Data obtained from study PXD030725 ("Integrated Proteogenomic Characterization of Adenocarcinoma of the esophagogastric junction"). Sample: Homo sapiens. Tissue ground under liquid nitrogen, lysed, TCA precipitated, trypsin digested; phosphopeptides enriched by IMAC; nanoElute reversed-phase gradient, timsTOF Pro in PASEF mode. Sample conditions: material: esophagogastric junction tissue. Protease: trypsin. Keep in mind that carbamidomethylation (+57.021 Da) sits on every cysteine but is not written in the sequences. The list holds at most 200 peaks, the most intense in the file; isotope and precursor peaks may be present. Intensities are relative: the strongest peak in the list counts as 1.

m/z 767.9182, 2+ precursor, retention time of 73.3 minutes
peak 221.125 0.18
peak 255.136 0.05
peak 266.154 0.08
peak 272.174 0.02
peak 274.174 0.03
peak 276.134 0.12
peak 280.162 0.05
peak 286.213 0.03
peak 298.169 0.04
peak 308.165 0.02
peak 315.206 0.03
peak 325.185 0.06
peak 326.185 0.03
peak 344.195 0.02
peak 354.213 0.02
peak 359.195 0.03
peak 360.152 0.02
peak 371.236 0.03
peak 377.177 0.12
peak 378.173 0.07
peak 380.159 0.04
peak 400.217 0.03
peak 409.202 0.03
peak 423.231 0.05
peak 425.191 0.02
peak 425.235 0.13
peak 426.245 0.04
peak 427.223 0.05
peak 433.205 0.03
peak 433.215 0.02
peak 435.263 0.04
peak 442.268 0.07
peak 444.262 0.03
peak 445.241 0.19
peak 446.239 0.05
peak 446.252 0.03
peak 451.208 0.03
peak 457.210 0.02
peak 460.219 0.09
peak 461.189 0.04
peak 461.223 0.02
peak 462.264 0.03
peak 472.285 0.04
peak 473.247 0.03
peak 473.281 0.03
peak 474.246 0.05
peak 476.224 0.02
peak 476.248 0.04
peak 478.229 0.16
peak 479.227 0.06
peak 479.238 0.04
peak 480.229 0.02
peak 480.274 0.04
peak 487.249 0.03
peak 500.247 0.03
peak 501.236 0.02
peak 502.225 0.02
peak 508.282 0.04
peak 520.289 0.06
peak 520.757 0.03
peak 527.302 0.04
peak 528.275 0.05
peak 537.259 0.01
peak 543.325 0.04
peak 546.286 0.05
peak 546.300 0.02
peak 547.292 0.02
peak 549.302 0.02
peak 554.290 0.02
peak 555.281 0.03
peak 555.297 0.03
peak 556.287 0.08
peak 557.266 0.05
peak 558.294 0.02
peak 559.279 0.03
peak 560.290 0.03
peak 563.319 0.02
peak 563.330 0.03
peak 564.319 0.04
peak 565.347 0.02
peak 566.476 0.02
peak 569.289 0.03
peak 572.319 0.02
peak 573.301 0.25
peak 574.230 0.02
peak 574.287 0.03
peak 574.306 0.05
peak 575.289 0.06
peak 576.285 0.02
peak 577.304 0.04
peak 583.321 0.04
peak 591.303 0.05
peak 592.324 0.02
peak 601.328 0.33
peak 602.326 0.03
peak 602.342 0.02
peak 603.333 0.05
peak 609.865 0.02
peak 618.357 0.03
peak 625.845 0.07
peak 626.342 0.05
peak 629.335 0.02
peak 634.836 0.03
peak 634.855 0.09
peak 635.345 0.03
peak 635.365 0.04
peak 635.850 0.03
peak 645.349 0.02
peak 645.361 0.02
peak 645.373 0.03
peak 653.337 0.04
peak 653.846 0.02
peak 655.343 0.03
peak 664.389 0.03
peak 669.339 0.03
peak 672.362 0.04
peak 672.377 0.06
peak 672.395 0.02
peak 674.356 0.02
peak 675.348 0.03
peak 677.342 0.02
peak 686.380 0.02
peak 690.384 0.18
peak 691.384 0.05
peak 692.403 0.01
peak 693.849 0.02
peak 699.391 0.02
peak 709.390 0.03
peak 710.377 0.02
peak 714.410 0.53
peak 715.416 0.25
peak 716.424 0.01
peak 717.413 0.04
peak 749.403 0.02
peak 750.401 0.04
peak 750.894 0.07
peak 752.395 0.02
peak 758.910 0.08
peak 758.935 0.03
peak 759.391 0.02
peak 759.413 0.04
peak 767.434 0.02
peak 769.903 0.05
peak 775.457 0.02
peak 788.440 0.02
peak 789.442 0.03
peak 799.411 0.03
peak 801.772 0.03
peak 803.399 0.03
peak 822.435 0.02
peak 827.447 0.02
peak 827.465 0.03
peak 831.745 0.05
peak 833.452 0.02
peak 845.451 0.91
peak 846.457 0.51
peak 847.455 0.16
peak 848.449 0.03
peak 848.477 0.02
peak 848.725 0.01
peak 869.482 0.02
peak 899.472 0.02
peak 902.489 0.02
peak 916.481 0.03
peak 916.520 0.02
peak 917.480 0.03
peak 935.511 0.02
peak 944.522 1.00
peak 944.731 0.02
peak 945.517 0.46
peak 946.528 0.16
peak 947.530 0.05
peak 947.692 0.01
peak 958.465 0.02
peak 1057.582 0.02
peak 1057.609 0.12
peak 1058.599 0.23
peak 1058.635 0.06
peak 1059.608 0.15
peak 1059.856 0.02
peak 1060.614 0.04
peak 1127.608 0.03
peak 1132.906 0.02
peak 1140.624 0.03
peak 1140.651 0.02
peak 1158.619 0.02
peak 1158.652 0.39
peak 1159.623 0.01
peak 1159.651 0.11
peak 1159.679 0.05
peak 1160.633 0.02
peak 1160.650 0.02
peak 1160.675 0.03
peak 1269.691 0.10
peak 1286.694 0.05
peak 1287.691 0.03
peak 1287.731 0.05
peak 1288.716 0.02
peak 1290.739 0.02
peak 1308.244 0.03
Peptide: TFQTLVMLETVPR (0.99)
Chemical formula: C69H115N17O20S
Mass error: -0.4 ppm
Share of listed intensity explained: 53%
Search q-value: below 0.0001
Precursor neutral mass: 1533.822 Da
Residues whose order the peaks leave open: T1-F2, P12-R13
Peak annotations:
221.125 a2
272.174 y2
276.134 internal FQ
354.213 y3-NH3
360.152 b3-NH3
371.236 y3
377.177 b3
423.231 y7(2+)
460.219 b4-H2O
461.223 b4-H2O isotope
472.285 y4
478.229 b4
479.227 b4 isotope
480.229 b4 2nd isotope
563.319 a5
573.301 b5-H2O
574.287 b5-NH3
574.306 b5-H2O isotope
583.321 y5-H2O
591.303 b5
601.328 y5
602.326 y5 isotope
634.855 y11-H2O(2+)
672.377 b6-H2O
690.384 b6
691.384 b6 isotope
714.410 y6
715.416 y6 isotope
716.424 y6 2nd isotope
758.910 precursor-H2O(2+)
759.391 precursor-NH3(2+)
759.413 precursor-H2O(2+) isotope
803.399 b7-H2O
827.447 y7-H2O
845.451 y7
846.457 y7 isotope
847.455 y7 2nd isotope
916.481 b8-H2O
917.480 b8-H2O isotope
944.522 y8
1057.609 y9
1140.651 y10-H2O
1158.652 y10
1159.651 y10 isotope
1160.650 y10 2nd isotope
1269.691 y11-NH3
1286.694 y11
1287.691 y11 isotope